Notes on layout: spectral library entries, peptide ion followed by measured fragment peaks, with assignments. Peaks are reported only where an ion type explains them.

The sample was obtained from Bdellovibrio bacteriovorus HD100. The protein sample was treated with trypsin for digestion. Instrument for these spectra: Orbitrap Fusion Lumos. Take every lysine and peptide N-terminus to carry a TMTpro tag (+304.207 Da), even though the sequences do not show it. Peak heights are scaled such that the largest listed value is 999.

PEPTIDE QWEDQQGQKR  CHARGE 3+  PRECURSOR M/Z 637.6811
305.214 303 whole tag
405.279 126 a(1)
433.272 661 b(1)
460.782 73 y(5)(2+)
516.298 114 y(6)-NH3(2+)
524.812 999 y(6)(2+)
582.324 275 y(7)(2+)
590.394 62 y(2)-NH3
591.354 77 a(2)
619.347 181 b(2)
632.010 143 parent-NH3(3+)
646.846 82 y(8)(2+)
739.888 329 y(9)(2+)
748.394 296 b(3)
775.475 154 y(4)-NH3
792.504 190 y(4)
863.420 667 b(4)
991.481 112 b(5)
1031.591 60 y(6)-NH3
1048.616 227 y(6)
1163.647 225 y(7)
1292.691 183 y(8)
1304.619 60 b(8)
1478.766 259 y(9)
Probability: 0.99

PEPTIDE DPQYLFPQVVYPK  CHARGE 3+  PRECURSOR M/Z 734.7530
120.081 82 imm. F
136.075 174 imm. Y
198.123 34 int PQ-CO
226.118 409 int PQ
274.690 80 y(2)(2+)
305.214 41 whole tag
325.186 335 int PQV
373.186 39 int FPQ
389.181 28 int PQY
420.240 409 b(1)
424.255 102 int PQVV
451.319 221 y(1)
472.253 32 int FPQV
517.293 11 b(2)
548.371 999 y(2)
587.316 19 int PQVVY
617.357 37 a(3)
627.341 10 b(3)-H2O
645.351 463 b(3)
693.423 17 y(3)-H2O
711.434 309 y(3)
780.418 71 a(4)
808.414 410 b(4)
810.502 114 y(4)
893.505 43 a(5)
909.571 39 y(5)
921.497 342 b(5)
1040.571 62 a(6)
1068.564 330 b(6)
1134.685 34 y(7)
Probability: 0.99